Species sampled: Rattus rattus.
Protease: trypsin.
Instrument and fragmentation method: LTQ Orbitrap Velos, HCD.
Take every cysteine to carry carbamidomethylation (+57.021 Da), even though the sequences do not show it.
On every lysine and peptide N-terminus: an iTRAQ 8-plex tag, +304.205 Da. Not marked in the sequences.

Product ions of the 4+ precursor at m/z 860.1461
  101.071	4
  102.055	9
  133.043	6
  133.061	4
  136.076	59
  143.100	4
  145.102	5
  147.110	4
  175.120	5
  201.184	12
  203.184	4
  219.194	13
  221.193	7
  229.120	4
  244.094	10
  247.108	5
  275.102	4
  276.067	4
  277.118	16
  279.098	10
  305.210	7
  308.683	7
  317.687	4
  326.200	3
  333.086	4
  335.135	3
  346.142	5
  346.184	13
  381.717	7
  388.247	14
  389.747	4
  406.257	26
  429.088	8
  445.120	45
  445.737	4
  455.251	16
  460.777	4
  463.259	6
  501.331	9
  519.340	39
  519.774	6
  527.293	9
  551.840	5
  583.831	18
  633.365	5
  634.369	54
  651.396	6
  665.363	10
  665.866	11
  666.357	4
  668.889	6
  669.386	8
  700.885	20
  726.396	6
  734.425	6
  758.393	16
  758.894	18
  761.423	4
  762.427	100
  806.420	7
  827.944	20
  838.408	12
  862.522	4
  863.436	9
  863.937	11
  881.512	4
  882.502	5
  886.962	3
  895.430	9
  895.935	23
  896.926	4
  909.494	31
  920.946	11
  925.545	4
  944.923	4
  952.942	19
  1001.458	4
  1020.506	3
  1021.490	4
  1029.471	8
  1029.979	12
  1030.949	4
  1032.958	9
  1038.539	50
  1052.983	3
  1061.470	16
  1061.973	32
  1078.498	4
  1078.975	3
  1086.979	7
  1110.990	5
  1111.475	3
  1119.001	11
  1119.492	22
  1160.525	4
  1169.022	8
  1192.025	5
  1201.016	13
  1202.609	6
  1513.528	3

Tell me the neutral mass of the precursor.
The expression (m/z − 1.00728) × 4 evaluates to 3436.555 Da.

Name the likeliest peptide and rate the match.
{"TIDQFEYDGCDNCDAYLQM(+15.99)KGNR": "near certain"}

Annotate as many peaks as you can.
101.071 Imm-Q
102.055 Imm-E
133.043 Imm-C(cam)
136.076 Imm-Y
175.120 y1
229.120 int. ID
244.094 int. DQ
276.067 int. CD
277.118 int. FE
279.098 int. YD
305.210 intact tag
333.086 int. DGC
346.184 y3
389.747 y4²⁺
406.257 b1
463.259 y5²⁺
501.331 b2-H2O
519.340 b2
527.293 y6²⁺
551.840 y7-CH4SO²⁺
583.831 y7²⁺
633.365 y8-CH4SO²⁺
634.369 b3
665.363 y8²⁺
665.866 y8²⁺ M+1
666.357 y8²⁺ M+2
668.889 y9-CH4SO²⁺
669.386 y9-CH4SO²⁺ M+1
700.885 y9²⁺
726.396 y10-CH4SO²⁺
734.425 a4
758.393 y10²⁺
758.894 y10²⁺ M+1
762.427 b4
806.420 y11-CH4SO²⁺
838.408 y11²⁺
863.436 y12-CH4SO²⁺
863.937 y12-CH4SO²⁺ M+1
881.512 a5
895.430 y12²⁺
909.494 b5
920.946 y13-CH4SO²⁺
952.942 y13²⁺
1029.471 y15-CH4SO²⁺
1029.979 y15-CH4SO²⁺ M+1
1032.958 y14²⁺
1038.539 b6
1061.470 y15²⁺
1061.973 y15²⁺ M+1
1086.979 y16-CH4SO²⁺
1119.001 y16²⁺
1119.492 y16²⁺ M+1

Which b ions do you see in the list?
b1, b2, b3, b4, b5 and b6.

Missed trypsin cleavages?
Yes, 1; the enzyme did not cut after K20.

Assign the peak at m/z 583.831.
m/z 583.831 corresponds to y7²⁺, i.e. the last 7 residues (LQMKGNR), charge 2+.

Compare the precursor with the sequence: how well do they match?
m/z calculated: 860.1469. Resulting error: -0.9 ppm.